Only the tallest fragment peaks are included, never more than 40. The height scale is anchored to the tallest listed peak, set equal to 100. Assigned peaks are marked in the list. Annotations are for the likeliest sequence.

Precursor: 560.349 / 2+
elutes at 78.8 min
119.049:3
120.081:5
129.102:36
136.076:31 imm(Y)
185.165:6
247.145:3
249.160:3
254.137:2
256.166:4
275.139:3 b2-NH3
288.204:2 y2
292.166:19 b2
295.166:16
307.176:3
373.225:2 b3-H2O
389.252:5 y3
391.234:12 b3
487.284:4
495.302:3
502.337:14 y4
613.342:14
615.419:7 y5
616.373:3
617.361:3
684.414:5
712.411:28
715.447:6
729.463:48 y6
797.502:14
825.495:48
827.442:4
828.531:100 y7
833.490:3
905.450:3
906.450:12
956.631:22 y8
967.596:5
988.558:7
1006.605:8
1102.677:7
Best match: YKVNILTRL
Match confidence: very strong
Mods: none; Formula: C52H90N14O13; Theoretical neutral mass: 1118.6812 Da; Intensity explained: 51%; Bonds covered: 7 of 8; Protein match: Propionyl-CoA carboxylase alpha chain, mitochondrial (PCCA, P05165); Precursor neutral mass: 1118.683 Da; Order taken from the database: R8-L9

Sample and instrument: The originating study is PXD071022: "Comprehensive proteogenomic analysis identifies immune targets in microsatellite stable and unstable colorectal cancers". In terms of species, the sample is from Homo sapiens. Prep note: protease digestion skipped. Data were collected on Orbitrap Ascend.